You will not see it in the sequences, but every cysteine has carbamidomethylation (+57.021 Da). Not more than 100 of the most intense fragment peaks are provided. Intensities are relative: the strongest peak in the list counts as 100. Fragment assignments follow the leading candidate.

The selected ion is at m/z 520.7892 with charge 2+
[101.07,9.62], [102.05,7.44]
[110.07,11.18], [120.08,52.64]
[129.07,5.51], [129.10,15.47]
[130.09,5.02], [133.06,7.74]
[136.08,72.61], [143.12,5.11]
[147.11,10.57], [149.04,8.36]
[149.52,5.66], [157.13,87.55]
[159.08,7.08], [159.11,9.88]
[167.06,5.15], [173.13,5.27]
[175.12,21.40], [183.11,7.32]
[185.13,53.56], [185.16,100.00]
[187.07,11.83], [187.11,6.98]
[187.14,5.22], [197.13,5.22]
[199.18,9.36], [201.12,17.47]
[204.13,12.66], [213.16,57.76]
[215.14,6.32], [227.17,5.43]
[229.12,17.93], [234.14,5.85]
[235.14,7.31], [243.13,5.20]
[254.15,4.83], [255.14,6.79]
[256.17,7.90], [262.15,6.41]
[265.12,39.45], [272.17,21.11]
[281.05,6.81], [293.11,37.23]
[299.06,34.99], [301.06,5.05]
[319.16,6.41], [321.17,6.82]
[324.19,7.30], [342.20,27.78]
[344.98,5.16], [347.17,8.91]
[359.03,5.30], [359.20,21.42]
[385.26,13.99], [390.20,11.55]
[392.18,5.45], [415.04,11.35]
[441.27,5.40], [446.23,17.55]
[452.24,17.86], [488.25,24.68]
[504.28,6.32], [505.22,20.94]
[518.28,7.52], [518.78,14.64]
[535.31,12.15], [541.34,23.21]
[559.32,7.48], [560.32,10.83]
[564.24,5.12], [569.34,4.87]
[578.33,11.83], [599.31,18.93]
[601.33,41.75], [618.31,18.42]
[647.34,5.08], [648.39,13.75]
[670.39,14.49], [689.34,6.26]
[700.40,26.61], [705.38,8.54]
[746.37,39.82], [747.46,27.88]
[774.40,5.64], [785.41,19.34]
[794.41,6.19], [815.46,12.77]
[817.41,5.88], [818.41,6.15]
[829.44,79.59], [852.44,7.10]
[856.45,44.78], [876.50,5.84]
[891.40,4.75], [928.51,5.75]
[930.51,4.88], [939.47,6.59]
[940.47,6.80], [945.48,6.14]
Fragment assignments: {"y(1)": 175.12, "y(2)": 272.17, "y(3)": 385.26, "y(5)": 541.34, "y(6)": 670.39, "y(7)": 785.41, "y(8)": 856.45, "b(2)": 185.13, "b(3)": 256.17, "y(2)-NH3": 255.14, "a(2)": 157.13, "E immonium": 102.05}
Best candidate: ALADEGVLPR 0.99
Chemical formula: C45H77N13O15
Calculated mass: 1039.5662 Da
Intensity explained: 20%
Bond coverage: 7 of 9
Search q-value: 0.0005
Observed mass: 1039.564 Da
Residues the ladder does not order: A1-L2, G6-V7
Likely co-fragmented peptide: LVEVLESPR/2 at m/z 521.30, with b(2) 213.16, b(3) 342.20, y(3) 359.20, b(4) 441.27, y(4) 488.25, y(5) 601.33, y(6) 700.40, y(7) 829.44, y(8) 928.51

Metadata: enzyme=trypsin. Fragment spectra were generated by HCD and measured on Orbitrap Fusion.